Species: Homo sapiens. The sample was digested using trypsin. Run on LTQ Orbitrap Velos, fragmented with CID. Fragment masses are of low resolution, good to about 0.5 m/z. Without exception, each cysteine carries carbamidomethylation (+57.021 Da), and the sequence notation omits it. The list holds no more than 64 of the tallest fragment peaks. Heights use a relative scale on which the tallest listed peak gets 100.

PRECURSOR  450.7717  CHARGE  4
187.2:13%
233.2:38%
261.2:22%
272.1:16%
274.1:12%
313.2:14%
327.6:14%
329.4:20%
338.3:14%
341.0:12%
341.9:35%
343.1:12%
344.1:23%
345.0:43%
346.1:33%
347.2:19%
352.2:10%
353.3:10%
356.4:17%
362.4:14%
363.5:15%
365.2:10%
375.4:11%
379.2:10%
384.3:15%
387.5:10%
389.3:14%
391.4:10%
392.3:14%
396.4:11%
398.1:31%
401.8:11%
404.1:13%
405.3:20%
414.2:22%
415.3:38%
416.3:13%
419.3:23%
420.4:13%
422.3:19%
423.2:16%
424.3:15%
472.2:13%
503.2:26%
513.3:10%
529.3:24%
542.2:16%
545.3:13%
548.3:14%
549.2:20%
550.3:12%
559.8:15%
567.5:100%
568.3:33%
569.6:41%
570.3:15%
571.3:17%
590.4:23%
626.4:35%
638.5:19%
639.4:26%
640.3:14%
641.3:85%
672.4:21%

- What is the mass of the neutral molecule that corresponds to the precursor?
  In daltons, 1799.058, from (m/z − 1.00728) × 4.

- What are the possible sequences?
  #1 R(+10.01)K(+8.01)LEHLITELVHQR(+10.01) (very strong, 98%)

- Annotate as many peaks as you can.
  313.2 y2, 549.2 y4, 503.2 y8++, 559.8 y9++, 545.3 b4, 341.9 b5++, 626.4 b10++

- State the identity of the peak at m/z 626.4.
  Ion: b10++. m/z: 626.4. Corresponds to the first 10 residues (RKLEHLITEL), charge 2+.